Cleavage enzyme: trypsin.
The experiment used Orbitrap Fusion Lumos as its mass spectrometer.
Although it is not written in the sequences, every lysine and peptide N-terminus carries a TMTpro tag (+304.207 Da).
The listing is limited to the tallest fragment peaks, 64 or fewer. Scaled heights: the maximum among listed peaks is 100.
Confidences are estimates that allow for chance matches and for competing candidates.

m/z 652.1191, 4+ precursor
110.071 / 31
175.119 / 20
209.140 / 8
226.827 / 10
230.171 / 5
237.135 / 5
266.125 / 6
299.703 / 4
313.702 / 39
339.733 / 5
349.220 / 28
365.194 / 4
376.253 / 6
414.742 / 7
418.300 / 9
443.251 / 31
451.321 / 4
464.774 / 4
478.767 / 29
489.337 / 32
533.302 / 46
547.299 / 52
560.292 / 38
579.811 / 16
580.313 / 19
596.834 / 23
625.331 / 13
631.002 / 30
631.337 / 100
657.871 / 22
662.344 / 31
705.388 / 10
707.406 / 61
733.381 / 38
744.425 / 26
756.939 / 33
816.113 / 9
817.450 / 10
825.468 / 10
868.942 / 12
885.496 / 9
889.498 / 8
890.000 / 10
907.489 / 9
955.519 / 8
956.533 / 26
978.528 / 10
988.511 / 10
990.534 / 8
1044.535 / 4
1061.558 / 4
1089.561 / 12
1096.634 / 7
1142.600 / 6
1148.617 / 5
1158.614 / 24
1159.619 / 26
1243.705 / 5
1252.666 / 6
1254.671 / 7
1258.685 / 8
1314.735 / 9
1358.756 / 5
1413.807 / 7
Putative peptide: LAHAMGAHVVAFTTSEAKR (0.99)
Modified residues: only the fixed ones
Formula: C103[13C]14H191N29[15N]4O31S
Precursor error: +0.7 ppm
Cleavages seen: 14 of 18
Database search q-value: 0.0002
Annotation:
110.071 / 31 [immonium H]
175.119 / 20 [y1]
209.140 / 8 [internal-HV-CO]
226.827 / 10 [y3+++]
230.171 / 5 [unassigned]
237.135 / 5 [internal-HV]
266.125 / 6 [internal-GAH]
299.703 / 4 [unassigned]
313.702 / 39 [b3++]
339.733 / 5 [y3++]
349.220 / 28 [b4++]
365.194 / 4 [internal-GAHV]
376.253 / 6 [unassigned]
414.742 / 7 [b5++]
418.300 / 9 [b1]
443.251 / 31 [b6++]
451.321 / 4 [unassigned]
464.774 / 4 [unassigned]
478.767 / 29 [b7++]
489.337 / 32 [b2]
533.302 / 46 [unassigned]
547.299 / 52 [b8++]
560.292 / 38 [unassigned]
579.811 / 16 [unassigned]
580.313 / 19 [unassigned]
596.834 / 23 [b9++]
625.331 / 13 [unassigned]
631.002 / 30 [unassigned]
631.337 / 100 [unassigned]
657.871 / 22 [y9++]
662.344 / 31 [unassigned]
705.388 / 10 [unassigned]
707.406 / 61 [y10++]
733.381 / 38 [unassigned]
744.425 / 26 [unassigned]
756.939 / 33 [y11++]
816.113 / 9 [unassigned]
817.450 / 10 [unassigned]
825.468 / 10 [y12++]
868.942 / 12 [unassigned]
885.496 / 9 [b6]
889.498 / 8 [y14++]
890.000 / 10 [y14++ isotope]
907.489 / 9 [unassigned]
955.519 / 8 [unassigned]
956.533 / 26 [b7]
978.528 / 10 [unassigned]
988.511 / 10 [unassigned]
990.534 / 8 [y16++]
1044.535 / 4 [unassigned]
1061.558 / 4 [unassigned]
1089.561 / 12 [unassigned]
1096.634 / 7 [y7]
1142.600 / 6 [unassigned]
1148.617 / 5 [unassigned]
1158.614 / 24 [unassigned]
1159.619 / 26 [unassigned]
1243.705 / 5 [y8]
1252.666 / 6 [unassigned]
1254.671 / 7 [unassigned]
1258.685 / 8 [unassigned]
1314.735 / 9 [y9]
1358.756 / 5 [unassigned]
1413.807 / 7 [y10]